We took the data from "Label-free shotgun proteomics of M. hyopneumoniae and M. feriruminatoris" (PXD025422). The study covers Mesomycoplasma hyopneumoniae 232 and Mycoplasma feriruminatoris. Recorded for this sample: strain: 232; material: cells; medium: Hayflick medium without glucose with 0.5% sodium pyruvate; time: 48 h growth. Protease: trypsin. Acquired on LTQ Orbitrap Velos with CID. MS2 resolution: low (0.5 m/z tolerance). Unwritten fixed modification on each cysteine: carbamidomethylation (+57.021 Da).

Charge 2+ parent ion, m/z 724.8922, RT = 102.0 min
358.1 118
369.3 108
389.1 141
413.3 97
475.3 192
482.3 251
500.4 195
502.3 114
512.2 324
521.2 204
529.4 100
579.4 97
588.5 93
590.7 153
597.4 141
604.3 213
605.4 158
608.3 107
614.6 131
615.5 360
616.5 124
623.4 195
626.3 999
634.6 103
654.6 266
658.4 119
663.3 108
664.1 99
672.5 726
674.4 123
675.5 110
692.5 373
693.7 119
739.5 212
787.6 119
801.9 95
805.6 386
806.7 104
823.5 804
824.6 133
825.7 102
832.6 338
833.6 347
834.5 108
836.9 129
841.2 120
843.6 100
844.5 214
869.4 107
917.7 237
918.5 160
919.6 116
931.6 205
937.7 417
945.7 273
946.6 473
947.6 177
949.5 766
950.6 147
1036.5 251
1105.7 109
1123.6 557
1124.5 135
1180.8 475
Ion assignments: 512.2 y4; 626.3 y5 +N; 739.5 y6 +I; 949.5 y8 +PI; 1036.5 y9 +S; 1123.6 y10 +S; 413.3 b4; 500.4 b5 +S; 597.4 b6 +P; 823.5 b8 +II; 937.7 b9 +N; 1180.8 b11 +WG; 608.3 y5-H2O; 482.3 b5-H2O; 579.4 b6-H2O; 692.5 b7-H2O; 805.6 b8-H2O; 1105.7 b10-H2O; 806.7 b8-H2O M+1; 824.6 b8 M+1; 950.6 y8 M+1; 1124.5 y10 M+1
Best match: VIISSPIINWGYS, probability 0.99
Calculated mass: 1447.7711 Da | Explained intensity: 48% | Backbone bonds with an ion: 8 of 12 | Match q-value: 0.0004 | Species: Mesomycoplasma hyopneumoniae | Neutral mass: 1447.770 Da | Specificity: one end was not made by the enzyme